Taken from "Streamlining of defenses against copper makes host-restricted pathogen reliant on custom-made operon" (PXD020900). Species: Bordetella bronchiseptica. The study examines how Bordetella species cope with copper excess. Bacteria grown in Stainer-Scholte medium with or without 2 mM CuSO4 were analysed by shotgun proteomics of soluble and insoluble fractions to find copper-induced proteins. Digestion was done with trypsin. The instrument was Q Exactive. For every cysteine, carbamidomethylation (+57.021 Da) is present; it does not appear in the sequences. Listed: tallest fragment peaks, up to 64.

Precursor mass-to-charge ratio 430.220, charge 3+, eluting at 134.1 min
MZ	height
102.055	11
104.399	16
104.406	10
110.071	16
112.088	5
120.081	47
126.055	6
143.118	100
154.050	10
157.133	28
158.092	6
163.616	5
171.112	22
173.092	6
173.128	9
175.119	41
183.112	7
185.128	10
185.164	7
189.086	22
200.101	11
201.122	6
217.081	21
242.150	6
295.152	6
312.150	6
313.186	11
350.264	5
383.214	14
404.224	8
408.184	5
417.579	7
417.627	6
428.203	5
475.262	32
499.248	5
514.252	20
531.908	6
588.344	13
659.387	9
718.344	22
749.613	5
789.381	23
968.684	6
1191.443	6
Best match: GLLSEAGFMAHR
Confidence in the match: 99%
Modifications: none; Elemental formula: C56H89N17O16S; Monoisotopic mass: 1287.6394 Da; Intensity explained: 61%; Bonds covered: 6 of 11; Protein match: Adenylosuccinate lyase (purB, A0ABR4RCY5); Location: 29-40; Measured neutral mass: 1287.638 Da
Peak identities: [(102.055, "immonium E"), (110.071, "immonium H"), (112.088, "immonium R-NH3"), (120.081, "immonium F"), (143.118, "a2"), (158.092, "y1-NH3"), (171.112, "b2"), (173.128, "int(LS-CO)"), (175.119, "y1"), (183.112, "int(LS-H2O)"), (189.086, "int(SE-CO)"), (201.122, "int(LS)"), (217.081, "int(SE)"), (295.152, "y2-NH3"), (383.214, "y3"), (514.252, "y4"), (718.344, "y6"), (789.381, "y7")]